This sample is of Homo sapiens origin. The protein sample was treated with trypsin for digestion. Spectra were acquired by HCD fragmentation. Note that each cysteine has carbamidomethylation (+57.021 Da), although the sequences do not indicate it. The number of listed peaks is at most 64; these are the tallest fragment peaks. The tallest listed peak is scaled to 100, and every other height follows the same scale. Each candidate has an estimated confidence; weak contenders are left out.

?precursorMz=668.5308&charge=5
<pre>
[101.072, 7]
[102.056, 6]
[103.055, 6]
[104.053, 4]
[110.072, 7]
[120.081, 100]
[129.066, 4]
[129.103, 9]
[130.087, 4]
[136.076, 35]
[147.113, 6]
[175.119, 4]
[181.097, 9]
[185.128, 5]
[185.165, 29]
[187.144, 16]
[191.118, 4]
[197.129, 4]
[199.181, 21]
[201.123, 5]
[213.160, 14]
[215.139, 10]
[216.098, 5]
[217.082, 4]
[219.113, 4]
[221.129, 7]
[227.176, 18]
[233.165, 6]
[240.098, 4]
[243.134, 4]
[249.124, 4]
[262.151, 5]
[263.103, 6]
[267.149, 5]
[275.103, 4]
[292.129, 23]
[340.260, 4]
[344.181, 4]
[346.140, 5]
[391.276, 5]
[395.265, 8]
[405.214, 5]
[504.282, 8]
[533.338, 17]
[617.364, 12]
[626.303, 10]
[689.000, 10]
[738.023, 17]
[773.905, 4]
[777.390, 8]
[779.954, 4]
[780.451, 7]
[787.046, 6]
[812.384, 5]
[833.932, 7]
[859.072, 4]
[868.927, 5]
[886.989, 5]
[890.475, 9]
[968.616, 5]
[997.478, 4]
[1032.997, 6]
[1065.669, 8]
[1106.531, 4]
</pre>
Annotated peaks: 147.113 = y1 +K; 626.303 = y10^2; 812.384 = y13^2 +EKD; 868.927 = y14^2 +I; 997.478 = y16^2 +EQ; 1032.997 = y17^2 +A; 689.000 = y17^3; 1106.531 = y18^2 +F; 738.023 = y18^3; 859.072 = y21^3 +DTF; 213.160 = b2 +LV; 504.282 = b4 +YQ; 617.364 = b5 +I; 129.103 = y1-H2O; 130.087 = y1-NH3; 185.165 = a2; 191.118 = internal FA-CO; 215.139 = internal IE-CO; 217.082 = internal DT; 219.113 = internal FA; 221.129 = internal TF-CO; 243.134 = internal IE; 249.124 = internal TF; 263.103 = internal FD; 292.129 = internal YQ; 405.214 = internal YQI; 101.072 = imm(Q); 102.056 = imm(E); 120.081 = imm(F); 136.076 = imm(Y)
Potential peptides:
1) LVYQIFDTFFAEQIEKDDREDKENAFK (prob. 90%)
Modified residues: none; Monoisotopic mass: 3337.6143 Da; Error: +1.0 ppm; Cleavages seen: 11 of 26; Protein's organism: Homo sapiens; Order not fixed by the main ion series: L1-V2, Y3-Q4, D7-F9, E12-Q13, E15-D17, D18-F26